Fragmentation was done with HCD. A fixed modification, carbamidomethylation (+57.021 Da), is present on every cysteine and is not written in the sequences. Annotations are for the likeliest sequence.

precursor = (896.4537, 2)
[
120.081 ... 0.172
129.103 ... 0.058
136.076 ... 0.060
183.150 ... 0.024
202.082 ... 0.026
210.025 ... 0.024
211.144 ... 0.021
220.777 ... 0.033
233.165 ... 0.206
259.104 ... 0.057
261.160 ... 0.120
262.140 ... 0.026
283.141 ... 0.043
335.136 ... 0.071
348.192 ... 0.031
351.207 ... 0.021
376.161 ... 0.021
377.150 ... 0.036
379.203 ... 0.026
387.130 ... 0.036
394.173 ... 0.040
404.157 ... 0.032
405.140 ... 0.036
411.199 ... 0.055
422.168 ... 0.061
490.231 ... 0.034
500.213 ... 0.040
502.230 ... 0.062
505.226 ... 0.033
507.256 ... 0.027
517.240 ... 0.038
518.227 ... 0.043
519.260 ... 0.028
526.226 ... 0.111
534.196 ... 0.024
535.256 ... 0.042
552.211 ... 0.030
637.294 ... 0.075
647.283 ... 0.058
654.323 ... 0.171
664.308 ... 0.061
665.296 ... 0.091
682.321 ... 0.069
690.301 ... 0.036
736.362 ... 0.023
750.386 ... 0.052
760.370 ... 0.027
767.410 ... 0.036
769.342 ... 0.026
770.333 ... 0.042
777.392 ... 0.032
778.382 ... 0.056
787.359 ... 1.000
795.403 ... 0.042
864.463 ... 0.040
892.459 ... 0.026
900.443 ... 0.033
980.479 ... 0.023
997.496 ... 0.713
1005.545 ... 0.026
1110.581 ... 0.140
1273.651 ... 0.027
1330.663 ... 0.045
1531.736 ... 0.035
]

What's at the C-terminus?
Aspartate, symbol D.

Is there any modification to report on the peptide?
Negative.

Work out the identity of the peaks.
imm. F	120.08
imm. Y	136.08
int(IP-CO)	183.15
int(SN)	202.08
int(IP)	211.14
a2+	233.17
int(SNG)	259.10
b2+	261.16
y2+	262.14
int(PGQ)	283.14
int(NGY)	335.14
b3+	348.19
int(PGQQ)	411.20
int(SNGY)	422.17
b5-NH3+	502.23
y4+	505.23
b5+	519.26
int(PGQQD)	526.23
a6+	654.32
b6-H2O+	664.31
b6-NH3+	665.30
b6+	682.32
y6+	690.30
a7+	767.41
y7-H2O+	769.34
y7-NH3+	770.33
b7-H2O+	777.39
b7-NH3+	778.38
y7+	787.36
b7+	795.40
a8+	864.46
b8+	892.46
y8+	900.44
y9-NH3+	980.48
y9+	997.50
b9+	1005.55
y10+	1110.58
y11+	1273.65
y12+	1330.66
y14+	1531.74

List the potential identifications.
FLSNGYIPIPGQQDKD - 0.99

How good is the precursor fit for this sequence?
The expected m/z is 896.4492, making the error +5.0 ppm.

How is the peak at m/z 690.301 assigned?
Identity of m/z 690.301: y6+ - the last 6 residues (GQQDKD), charge 1+.